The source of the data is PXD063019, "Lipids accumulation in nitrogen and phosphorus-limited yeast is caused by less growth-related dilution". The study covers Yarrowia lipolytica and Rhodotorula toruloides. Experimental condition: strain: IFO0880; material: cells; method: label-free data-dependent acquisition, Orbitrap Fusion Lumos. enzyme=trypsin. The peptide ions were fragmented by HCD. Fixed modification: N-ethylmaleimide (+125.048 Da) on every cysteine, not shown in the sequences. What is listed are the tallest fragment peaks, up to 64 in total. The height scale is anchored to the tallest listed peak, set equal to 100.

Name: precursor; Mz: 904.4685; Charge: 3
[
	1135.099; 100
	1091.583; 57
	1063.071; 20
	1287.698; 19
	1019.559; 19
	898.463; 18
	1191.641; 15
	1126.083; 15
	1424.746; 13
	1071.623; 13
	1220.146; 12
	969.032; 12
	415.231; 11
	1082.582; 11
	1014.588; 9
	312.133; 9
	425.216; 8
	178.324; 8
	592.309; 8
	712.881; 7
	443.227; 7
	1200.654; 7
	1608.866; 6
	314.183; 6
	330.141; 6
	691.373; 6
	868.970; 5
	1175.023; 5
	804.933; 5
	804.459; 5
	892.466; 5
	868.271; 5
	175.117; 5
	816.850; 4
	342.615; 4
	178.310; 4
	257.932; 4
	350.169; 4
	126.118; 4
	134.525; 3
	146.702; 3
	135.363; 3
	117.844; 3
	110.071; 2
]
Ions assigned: 110.071 H immonium, 175.117 y1, 312.133 b5-H2O, 330.141 b5, 415.231 a6, 425.216 b6-H2O, 443.227 b6, 592.309 y6, 691.373 y7, 712.881 y14++, 804.459 y8, 804.933 y16++, 868.970 y17++, 898.463 prec-H2O+++, 969.032 y19++, 1014.588 y10, 1019.559 y20++, 1063.071 y21++, 1071.623 y11, 1082.582 y22-H2O++, 1091.583 y22++, 1126.083 y23-H2O++, 1135.099 y23++, 1191.641 y24++, 1200.654 y12, 1220.146 y25++, 1287.698 y13, 1424.746 y14, 1608.866 y16
Shortlist:
1. TGGGGLSGSTSIQALHSEGPLLVAASTSR - 0.99
Modifications: none | Elemental formula: C113H191N35O42 | Explained intensity: 87% | Order not shown by the fragments: T1-G4, S11-I12, A14-L15, P20-L21, A24-S28